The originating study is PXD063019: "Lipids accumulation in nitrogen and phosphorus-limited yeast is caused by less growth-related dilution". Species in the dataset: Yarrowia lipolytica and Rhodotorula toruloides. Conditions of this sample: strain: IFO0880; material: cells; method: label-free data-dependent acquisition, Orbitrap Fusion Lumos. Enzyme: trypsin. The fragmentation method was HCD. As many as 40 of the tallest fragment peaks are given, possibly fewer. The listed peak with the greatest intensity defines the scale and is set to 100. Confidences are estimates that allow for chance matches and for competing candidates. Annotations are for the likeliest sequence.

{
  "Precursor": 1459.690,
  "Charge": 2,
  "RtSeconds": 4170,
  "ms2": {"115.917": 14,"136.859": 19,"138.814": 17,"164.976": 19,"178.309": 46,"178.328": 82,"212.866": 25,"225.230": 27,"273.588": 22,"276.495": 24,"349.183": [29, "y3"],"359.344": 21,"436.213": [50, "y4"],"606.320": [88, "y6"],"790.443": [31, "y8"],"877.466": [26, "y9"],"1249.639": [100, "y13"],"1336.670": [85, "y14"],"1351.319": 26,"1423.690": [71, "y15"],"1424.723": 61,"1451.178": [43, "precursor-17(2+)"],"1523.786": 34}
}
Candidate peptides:
  AGTAGGSLFGAGDGNYVSSPSSTSALGLSSSR, probability 0.90
Mods: none
Calculated mass: 2917.3690 Da
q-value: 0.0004
Observed mass: 2917.365 Da
Residues whose order the peaks leave open: A1-V17, P20-T23, A25-L26, G27-L28, S30-R32